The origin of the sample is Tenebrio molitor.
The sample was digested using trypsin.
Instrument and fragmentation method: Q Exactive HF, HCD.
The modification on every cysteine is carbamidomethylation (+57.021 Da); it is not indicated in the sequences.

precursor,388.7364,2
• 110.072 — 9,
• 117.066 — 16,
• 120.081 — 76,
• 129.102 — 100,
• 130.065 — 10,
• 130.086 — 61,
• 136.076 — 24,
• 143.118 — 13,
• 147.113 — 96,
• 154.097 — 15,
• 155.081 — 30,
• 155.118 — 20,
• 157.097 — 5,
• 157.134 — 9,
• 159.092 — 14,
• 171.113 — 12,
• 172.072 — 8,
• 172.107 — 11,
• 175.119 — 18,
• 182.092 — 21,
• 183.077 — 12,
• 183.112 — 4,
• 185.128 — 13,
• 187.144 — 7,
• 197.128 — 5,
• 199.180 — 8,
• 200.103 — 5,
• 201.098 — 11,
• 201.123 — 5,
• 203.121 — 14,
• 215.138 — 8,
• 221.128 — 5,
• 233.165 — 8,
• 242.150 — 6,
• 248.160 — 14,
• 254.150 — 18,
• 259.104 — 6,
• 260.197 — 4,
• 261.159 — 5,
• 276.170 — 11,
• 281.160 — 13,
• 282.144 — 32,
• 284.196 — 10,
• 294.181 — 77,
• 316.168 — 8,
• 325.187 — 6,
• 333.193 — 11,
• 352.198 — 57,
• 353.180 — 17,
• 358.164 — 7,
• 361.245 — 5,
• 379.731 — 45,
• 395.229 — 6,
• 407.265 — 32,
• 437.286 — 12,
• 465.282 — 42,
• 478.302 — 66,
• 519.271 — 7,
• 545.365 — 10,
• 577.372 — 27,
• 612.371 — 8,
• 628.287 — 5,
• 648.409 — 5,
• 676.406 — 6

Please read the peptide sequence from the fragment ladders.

Precursor: m/z 388.7364; charge: 2+; neutral mass: 775.458 Da.

The y series is read from the C-terminus and starts from water plus a proton (19.018):
y1 147.113: +128.095 = K
y2 294.181: +147.068 = F
y3 407.265: +113.084 = L/I
y4 478.302: +71.037 = A
y5 577.372: +99.070 = V
y6 648.409: +71.037 = A
From the last y ion to the intact peptide (MH+): 128.06 = Q

The spectrum matches QAVALFK, whose calculated mass is 775.459 Da. The masses do not tell L from I, so that choice is not read from the ladders.

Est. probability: 0.99
Ion assignments:
  147.113 y1 +K
  294.181 y2 +F
  407.265 y3 +L
  478.302 y4 +A
  577.372 y5 +V
  648.409 y6 +A
  200.103 b2 +QA
  129.102 y1-H2O
  130.086 y1-NH3
  276.170 y2-H2O
  182.092 b2-H2O
  183.077 b2-NH3
  281.160 b3-H2O
  282.144 b3-NH3
  352.198 b4-H2O
  353.180 b4-NH3
  465.282 b5-H2O
  172.107 a2
  379.731 parent-H2O++
  143.118 int. AV-CO
  157.134 int. AL-CO
  171.113 int. AV
  185.128 int. AL
  233.165 int. LF-CO
  242.150 int. AVA
  261.159 int. LF
  284.196 int. VAL
  120.081 imm(F)